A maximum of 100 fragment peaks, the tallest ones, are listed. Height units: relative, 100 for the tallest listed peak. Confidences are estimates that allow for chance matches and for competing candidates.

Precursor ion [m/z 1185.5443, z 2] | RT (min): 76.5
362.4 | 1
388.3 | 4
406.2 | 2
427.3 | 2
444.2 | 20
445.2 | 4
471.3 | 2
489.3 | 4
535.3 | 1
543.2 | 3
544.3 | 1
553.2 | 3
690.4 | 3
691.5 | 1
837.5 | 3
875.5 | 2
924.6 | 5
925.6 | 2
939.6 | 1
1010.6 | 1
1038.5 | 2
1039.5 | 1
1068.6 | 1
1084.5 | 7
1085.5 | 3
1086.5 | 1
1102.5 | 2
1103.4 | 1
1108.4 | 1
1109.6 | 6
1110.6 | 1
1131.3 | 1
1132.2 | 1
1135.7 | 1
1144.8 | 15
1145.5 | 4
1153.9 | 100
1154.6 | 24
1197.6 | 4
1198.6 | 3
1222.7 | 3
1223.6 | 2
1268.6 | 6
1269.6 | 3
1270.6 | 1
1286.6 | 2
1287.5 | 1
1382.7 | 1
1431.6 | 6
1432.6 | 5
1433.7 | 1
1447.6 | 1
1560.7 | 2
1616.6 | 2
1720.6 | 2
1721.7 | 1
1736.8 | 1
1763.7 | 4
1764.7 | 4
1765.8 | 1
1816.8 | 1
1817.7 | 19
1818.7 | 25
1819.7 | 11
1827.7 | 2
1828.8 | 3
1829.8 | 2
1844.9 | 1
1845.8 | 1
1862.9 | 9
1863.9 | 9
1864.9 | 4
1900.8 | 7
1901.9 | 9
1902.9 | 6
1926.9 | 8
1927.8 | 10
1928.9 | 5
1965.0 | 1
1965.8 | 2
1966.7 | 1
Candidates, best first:
- [iTRAQ8plex]-TM[Oxidation]PC[Carbamidomethyl]EYALC[Carbamidomethyl]SFFVPGDR, probability 99%
PTMs: an iTRAQ 8-plex tag on the N-terminus, oxidation on M2, carbamidomethylation on C4 and carbamidomethylation on C9; Precursor mass error: -2.4 ppm
Fragment assignments:
mz,ion
444.2,y4
543.2,y5
690.4,y6
837.5,y7
924.6,y8
1197.6,y10
1431.6,y12
1817.7,y15
553.2,b2
1286.6,b8
1827.7,b12
1926.9,b13
445.2,y4 M+1
544.3,y5 M+1
691.5,y6 M+1
925.6,y8 M+1
1198.6,y10 M+1
1287.5,b8 M+1
1432.6,y12 M+1
1818.7,y15 M+1
1828.8,b12 M+1
1927.8,b13 M+1

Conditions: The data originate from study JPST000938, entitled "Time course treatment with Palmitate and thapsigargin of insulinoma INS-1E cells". The origin of the sample is Rattus rattus. Recorded for this sample: material: INS-1E insulinoma cells; strain: INS-1E. Cleavage enzyme: trypsin. Acquisition: CID on LTQ Orbitrap Velos. Fragment m/z values are accurate only to about 0.5.